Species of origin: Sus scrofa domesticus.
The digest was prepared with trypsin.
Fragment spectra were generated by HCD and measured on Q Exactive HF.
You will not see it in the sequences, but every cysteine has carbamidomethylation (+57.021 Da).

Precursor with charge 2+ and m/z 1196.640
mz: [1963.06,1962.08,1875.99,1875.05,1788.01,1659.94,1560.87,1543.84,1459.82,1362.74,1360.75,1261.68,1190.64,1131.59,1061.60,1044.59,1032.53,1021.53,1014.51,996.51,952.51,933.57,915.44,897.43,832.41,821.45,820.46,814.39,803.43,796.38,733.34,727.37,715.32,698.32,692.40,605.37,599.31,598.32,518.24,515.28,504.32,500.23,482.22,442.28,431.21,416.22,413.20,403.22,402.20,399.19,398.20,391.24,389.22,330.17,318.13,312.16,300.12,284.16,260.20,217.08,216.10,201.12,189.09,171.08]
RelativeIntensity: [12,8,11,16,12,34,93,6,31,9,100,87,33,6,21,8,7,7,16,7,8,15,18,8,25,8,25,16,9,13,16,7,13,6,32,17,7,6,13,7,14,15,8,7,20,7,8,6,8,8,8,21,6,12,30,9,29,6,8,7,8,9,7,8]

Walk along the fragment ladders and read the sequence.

The precursor sits at m/z 1196.640 with charge 2+, so the neutral mass is 2391.265 Da.

The y series is read from the C-terminus and starts from water plus a proton (19.018):
y2 260.20: +241.18 = maybe K + L/I; order not shown
y3 391.24: +131.04 = M
y4 504.32: +113.08 = L/I
y5 605.37: +101.05 = T
y6 692.40: +87.03 = S
y7 820.46: +128.06 = Q
y9 1061.60: +241.14 = maybe L/I + Q; order not shown
y10 1190.64: +129.04 = E
y11 1261.68: +71.04 = A
y12 1360.75: +99.07 = V
y13 1459.82: +99.07 = V
y14 1560.87: +101.05 = T
y15 1659.94: +99.07 = V
y16 1788.01: +128.07 = Q
y18 1962.08: +174.07 = a mass that would fit S + S
Remainder from the last y ion to MH+: 430.19 = a gap that this step does not resolve

In the b series, reading runs from the N-terminus and begins at a proton (1.007):
b2 189.09: +188.08 = maybe S + T; order not shown
b3 318.13: +129.04 = E
b4 431.21: +113.08 = L/I
b5 518.24: +87.03 = S
b7 733.34: +215.10 = maybe N + T, or Q + S; order not shown
b8 832.41: +99.07 = V
b10 1032.53: +200.12 = maybe L/I + S, or T + V; order not shown
b11 1131.59: +99.06 = V

Between the cleavages of b 518.24 and y 1788.01, by the precursor mass: 87.03 = S

Together the steps give [188.08]ELSSQVTVVAE[241.14]QSTLM[241.18], with each open stretch written as its mass. L is written for L/I.

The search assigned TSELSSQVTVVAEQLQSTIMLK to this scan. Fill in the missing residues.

TS accounts for the 188.08 gap (calc. 188.080).
QL accounts for the 241.14 gap (calc. 241.143).
LK accounts for the 241.18 gap (calc. 241.179).
Whole peptide: calculated 2391.257 Da, measured 2391.265.

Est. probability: 0.99
Assigned peaks: {"171.08": "b2-H2O", "189.09": "b2", "201.12": "internal LS", "216.10": "internal SQ", "217.08": "internal SE", "260.20": "y2", "300.12": "b3-H2O", "312.16": "internal SEL-H2O", "318.13": "b3", "330.17": "internal SEL", "391.24": "y3", "402.20": "internal SSQV", "413.20": "b4-H2O", "416.22": "internal LSSQ", "431.21": "b4", "500.23": "b5-H2O", "504.32": "y4", "518.24": "b5", "605.37": "y5", "692.40": "y6", "715.32": "b7-H2O", "733.34": "b7", "803.43": "y7-NH3", "814.39": "b8-H2O", "820.46": "y7", "832.41": "b8", "915.44": "b9-H2O", "1014.51": "b10-H2O", "1032.53": "b10", "1044.59": "y9-NH3", "1061.60": "y9", "1131.59": "b11", "1190.64": "y10", "1261.68": "y11", "1360.75": "y12", "1459.82": "y13", "1543.84": "y14-NH3", "1560.87": "y14", "1659.94": "y15", "1788.01": "y16", "1962.08": "y18"}